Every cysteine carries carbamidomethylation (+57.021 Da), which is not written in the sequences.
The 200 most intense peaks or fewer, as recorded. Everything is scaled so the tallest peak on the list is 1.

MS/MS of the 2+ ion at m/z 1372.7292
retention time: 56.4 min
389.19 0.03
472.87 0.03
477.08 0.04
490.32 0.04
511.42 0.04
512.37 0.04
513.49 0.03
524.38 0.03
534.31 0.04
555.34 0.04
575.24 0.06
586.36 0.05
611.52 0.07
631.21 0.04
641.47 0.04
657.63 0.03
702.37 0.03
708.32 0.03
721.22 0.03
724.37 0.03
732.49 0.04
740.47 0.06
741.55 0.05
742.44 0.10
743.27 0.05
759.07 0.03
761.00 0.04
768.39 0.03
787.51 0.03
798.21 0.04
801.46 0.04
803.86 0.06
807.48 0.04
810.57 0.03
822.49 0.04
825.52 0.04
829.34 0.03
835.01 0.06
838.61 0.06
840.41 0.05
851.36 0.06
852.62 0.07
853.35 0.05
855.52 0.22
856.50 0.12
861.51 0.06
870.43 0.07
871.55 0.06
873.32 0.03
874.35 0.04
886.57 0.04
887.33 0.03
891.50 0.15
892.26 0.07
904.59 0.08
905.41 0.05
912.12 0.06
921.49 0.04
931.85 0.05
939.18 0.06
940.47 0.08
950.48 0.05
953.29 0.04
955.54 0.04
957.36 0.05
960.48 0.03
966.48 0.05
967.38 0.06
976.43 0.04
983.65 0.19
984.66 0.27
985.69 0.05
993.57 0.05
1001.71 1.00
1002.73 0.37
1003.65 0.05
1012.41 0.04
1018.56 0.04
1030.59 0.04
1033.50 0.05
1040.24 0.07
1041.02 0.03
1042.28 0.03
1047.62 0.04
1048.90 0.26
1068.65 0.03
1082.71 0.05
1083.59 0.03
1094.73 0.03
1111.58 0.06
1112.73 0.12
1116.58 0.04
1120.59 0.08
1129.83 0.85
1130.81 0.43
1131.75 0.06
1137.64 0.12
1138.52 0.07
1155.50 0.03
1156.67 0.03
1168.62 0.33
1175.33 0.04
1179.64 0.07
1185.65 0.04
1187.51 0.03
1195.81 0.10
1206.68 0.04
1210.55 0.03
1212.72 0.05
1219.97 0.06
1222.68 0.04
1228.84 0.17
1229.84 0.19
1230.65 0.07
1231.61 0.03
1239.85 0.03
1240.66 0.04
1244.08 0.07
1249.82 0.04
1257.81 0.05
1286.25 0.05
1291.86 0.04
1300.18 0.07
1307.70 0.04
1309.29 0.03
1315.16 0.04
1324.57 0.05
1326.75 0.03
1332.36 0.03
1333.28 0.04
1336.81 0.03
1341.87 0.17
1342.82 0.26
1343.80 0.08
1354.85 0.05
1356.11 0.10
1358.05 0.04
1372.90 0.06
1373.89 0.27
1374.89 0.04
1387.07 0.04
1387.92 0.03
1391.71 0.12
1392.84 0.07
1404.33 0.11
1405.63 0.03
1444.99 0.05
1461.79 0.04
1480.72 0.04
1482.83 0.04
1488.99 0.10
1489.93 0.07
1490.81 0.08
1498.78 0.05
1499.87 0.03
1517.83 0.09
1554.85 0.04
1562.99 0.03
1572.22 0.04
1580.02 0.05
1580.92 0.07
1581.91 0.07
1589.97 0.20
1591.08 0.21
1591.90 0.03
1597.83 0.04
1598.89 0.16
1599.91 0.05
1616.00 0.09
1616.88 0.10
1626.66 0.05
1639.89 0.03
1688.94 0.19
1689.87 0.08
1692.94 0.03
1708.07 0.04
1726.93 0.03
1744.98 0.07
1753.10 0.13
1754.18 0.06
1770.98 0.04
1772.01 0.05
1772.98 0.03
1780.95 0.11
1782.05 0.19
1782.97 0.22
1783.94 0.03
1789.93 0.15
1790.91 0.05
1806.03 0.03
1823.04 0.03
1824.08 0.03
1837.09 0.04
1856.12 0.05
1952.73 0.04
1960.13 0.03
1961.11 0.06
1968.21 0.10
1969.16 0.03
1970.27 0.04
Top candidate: SYGLLDQNTYTFLVKPTANKTEIK, firm, 99%
Chemical formula: C125H198N30O39
Precursor mass error: +0.2 ppm
Intensity explained: 38%
Backbone bonds with an ion: 14 of 23
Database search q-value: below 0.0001
Protein match: Large ribosomal subunit protein uL23 (rplW, U1ETM8)
Position in protein: 22-45
Protein's organism: Cutibacterium granulosum
Peak labels:
ion	m/z
y4	490.32
b5	534.31
y6	732.49
y8-H2O	886.57
b8	891.50
y8	904.59
y8 M+1	905.41
y9-H2O	983.65
y9-NH3 or y17²⁺	984.66
y9	1001.71
y9 M+1	1002.73
y18²⁺	1048.90
y10-NH3	1112.73
y10	1129.83
y10 M+1	1130.81
b10-H2O	1137.64
y11	1228.84
y12	1341.87
y13	1488.99
y13 M+1	1489.93
b13-H2O	1498.78
y14	1589.97
y14 M+1	1591.08
b14-NH3	1598.89
b14-NH3 M+1	1599.91
b14	1616.00
b14 M+1	1616.88
b15-NH3	1726.93
y15	1753.10
y15 M+1	1754.18
b16-H2O	1823.04
y16-NH3	1837.09
y17	1968.21
y17 M+1	1969.16

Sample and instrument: Material from Cutibacterium granulosum DSM 20700 was analysed. Digestion was done with trypsin. Fragmentation by CID; spectra measured on Orbitrap Fusion Lumos. Expect fragment mass errors of up to 0.5 m/z.